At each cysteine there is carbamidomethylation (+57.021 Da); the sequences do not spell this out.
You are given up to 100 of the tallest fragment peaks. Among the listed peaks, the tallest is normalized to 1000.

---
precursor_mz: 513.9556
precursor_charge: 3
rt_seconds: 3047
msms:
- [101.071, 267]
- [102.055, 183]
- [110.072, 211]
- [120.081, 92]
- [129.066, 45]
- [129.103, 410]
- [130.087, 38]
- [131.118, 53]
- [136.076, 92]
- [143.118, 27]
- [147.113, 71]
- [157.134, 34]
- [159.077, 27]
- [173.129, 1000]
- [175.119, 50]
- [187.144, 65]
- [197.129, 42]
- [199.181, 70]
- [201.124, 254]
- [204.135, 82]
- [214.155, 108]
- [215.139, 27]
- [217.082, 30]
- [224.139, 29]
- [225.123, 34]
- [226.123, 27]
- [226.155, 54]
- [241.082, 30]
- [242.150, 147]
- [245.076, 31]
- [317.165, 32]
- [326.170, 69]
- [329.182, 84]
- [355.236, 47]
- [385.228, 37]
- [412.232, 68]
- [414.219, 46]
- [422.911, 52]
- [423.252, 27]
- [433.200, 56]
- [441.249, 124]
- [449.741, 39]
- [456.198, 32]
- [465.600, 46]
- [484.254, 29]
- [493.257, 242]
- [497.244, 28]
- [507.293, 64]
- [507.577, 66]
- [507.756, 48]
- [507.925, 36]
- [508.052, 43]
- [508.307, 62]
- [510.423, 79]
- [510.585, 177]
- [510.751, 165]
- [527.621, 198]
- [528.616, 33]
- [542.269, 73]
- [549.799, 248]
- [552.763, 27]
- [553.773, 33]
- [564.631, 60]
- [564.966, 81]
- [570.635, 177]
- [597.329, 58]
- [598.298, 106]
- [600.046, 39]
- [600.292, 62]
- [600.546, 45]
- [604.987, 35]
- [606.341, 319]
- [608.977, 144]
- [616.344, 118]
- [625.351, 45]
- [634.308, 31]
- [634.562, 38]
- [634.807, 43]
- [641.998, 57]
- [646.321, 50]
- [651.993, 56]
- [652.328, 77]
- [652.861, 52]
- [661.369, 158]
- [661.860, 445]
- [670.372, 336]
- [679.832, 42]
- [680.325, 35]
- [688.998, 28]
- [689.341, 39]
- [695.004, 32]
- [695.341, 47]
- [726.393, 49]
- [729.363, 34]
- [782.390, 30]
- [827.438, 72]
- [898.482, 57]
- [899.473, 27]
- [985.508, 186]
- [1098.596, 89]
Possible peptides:
1. SLQLISATKADAHGK	99%
Modifications: none | Molecular formula: C66H114N20O22 | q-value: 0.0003 | Residues whose order the peaks leave open: S1-L2, A10-D11, A12-H13
Explained peaks: 147.113 -> y1, 204.135 -> y2, 412.232 -> y4, 598.298 -> y6, 726.393 -> y7, 827.438 -> y8, 414.219 -> y8(2+), 898.482 -> y9, 449.741 -> y9(2+), 985.508 -> y10, 493.257 -> y10(2+), 1098.596 -> y11, 549.799 -> y11(2+), 606.341 -> y12(2+), 670.372 -> y13(2+), 201.124 -> b2, 329.182 -> b3, 129.103 -> y1-H2O, 130.087 -> y1-NH3, 484.254 -> y10-H2O(2+), 661.369 -> y13-H2O(2+), 661.860 -> y13-NH3(2+), 625.351 -> b6-NH3, 173.129 -> a2, 159.077 -> internal SA, 214.155 -> internal LQ-CO, 242.150 -> internal LQ, 355.236 -> internal LQL, 101.071 -> imm(Q), 110.072 -> imm(H)

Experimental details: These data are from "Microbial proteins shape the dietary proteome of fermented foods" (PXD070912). Experimental condition: material: tempeh; extract: SDS lysate, S-Trap tryptic peptides. Peptides were generated by digestion with trypsin. The instrument in this experiment was Orbitrap Exploris 480; ions were fragmented by HCD.